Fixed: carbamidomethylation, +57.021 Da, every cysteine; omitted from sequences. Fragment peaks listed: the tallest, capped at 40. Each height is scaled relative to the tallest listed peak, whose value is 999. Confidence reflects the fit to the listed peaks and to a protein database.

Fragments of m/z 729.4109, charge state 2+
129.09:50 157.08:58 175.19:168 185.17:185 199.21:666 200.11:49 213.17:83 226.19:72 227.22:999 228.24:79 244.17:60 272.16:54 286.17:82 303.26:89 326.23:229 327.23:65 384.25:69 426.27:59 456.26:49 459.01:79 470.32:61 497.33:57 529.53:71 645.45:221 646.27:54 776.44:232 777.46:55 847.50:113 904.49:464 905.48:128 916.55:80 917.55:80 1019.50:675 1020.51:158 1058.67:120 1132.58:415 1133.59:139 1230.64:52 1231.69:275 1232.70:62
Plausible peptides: {"ILVIDGAMGTAIQR": "99%"}
Modified residues: none | Bond coverage: 9 of 13 | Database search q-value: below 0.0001 | Protein match: Methionine synthase (metH, A0QZX6) | Residues: 29-42 | Taxon: Mycolicibacterium smegmatis | Precursor neutral mass: 1456.807 Da | Order not fixed by the main ion series: G9-I12
Annotated peaks: {"227.22": "b2", "1019.50": "y10", "199.21": "a2", "904.49": "y9", "1132.58": "y11", "1231.69": "y12", "776.44": "y7", "326.23": "b3", "645.45": "y6", "175.19": "y1", "1020.51": "y10 isotope", "1133.59": "y11 isotope", "905.48": "y9 isotope", "847.50": "y8", "303.26": "y2", "286.17": "y2-NH3", "1232.70": "y12 isotope", "470.32": "y4-NH3", "157.08": "y1-H2O", "777.46": "y7 isotope", "646.27": "y6 isotope"}

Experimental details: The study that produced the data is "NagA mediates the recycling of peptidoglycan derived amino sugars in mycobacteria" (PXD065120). Biological source: Mycolicibacterium smegmatis. Recorded for this sample: material: whole cells; medium: Middlebrook 7H9; time: mid-exponential phase (OD600 0.8); genotype: wild type. For digestion, trypsin was used. Analysis was carried out on Orbitrap Fusion. Low-resolution MS/MS; allow 0.5 m/z on fragment masses.